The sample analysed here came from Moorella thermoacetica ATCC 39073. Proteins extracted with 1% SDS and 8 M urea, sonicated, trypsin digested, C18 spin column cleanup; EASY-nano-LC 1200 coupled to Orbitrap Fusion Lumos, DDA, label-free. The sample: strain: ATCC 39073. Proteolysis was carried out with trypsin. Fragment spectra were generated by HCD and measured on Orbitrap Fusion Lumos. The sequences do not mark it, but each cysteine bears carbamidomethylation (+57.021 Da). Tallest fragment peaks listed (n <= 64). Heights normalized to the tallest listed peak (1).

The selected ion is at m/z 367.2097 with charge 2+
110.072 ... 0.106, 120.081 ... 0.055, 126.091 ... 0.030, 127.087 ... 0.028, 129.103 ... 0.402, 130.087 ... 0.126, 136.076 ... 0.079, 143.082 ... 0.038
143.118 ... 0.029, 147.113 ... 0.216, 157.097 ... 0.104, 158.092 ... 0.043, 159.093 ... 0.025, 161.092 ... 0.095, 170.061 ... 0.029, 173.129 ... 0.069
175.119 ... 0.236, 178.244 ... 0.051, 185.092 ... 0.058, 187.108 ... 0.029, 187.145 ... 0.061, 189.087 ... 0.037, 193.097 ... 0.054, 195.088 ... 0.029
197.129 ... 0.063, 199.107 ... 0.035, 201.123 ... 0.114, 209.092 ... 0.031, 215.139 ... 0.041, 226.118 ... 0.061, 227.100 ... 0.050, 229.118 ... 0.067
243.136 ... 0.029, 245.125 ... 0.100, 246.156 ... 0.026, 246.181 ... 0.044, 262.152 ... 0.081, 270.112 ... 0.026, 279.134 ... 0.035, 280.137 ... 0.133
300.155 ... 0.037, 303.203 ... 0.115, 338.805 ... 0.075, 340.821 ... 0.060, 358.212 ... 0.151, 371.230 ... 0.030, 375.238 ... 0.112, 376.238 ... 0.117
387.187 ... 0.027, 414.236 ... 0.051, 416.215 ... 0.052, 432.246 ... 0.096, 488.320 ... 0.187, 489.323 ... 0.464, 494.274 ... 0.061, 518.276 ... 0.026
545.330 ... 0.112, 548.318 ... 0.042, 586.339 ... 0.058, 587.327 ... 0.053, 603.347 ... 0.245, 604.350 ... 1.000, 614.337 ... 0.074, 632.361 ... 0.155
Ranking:
1. TSIEGVK	0.99
Formula: C31H56N8O12; Calculated mass: 732.4018 Da; Mass error: +4.2 ppm; Explained intensity: 23%; Bond coverage: 6 of 6; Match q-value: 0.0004; Measured neutral mass: 732.405 Da; Order not fixed by the main ion series: none
Labelled peaks: 129.103 (y1-H2O), 130.087 (y1-NH3), 147.113 (y1), 161.092 (a2), 189.087 (b2), 246.181 (y2), 303.203 (y3), 414.236 (y4-H2O), 432.246 (y4), 545.330 (y5), 632.361 (y6)